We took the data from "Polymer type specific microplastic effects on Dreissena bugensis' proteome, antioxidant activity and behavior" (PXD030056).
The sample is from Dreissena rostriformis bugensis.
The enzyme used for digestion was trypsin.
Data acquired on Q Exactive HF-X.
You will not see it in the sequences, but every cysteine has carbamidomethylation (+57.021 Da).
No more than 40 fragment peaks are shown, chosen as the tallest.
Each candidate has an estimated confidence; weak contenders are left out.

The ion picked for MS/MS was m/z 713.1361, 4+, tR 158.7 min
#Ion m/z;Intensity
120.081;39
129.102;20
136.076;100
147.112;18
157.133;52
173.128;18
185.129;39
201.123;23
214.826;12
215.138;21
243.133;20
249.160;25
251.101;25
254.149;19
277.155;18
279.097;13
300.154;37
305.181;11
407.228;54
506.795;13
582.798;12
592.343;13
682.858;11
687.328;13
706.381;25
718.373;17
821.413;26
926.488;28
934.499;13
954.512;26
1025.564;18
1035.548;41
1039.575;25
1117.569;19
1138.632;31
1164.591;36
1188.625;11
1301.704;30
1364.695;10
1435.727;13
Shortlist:
#1 LADLIERDIVYIASLETLDNGKPYK - 0.99
Modifications: none
Formula: C129H209N31O41
Calculated mass: 2848.5222 Da
Mass error: -2.4 ppm
Intensity explained: 78%
Bond coverage: 16 of 24
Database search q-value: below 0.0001
Stretches of unproven order: L1-A2, L4-D8, S14-L15, G21-K22, P23-Y24
Fragment assignments:
147.11  y1+
407.23  y3+
592.34  y5+
706.38  y6+
821.41  y7+
934.50  y8+
1035.55  y9+
1164.59  y10+
582.80  y10++
1364.70  y12+
682.86  y12++
1435.73  y13+
718.37  y13++
185.13  b2+
300.15  b3+
926.49  b8+
1039.58  b9+
1138.63  b10+
1301.70  b11+
129.10  y1-H2O+
157.13  a2+
173.13  internal SL-CO
201.12  internal SL
215.14  internal TL
243.13  internal IE
249.16  internal YI-CO
277.16  internal YI
136.08  imm. Y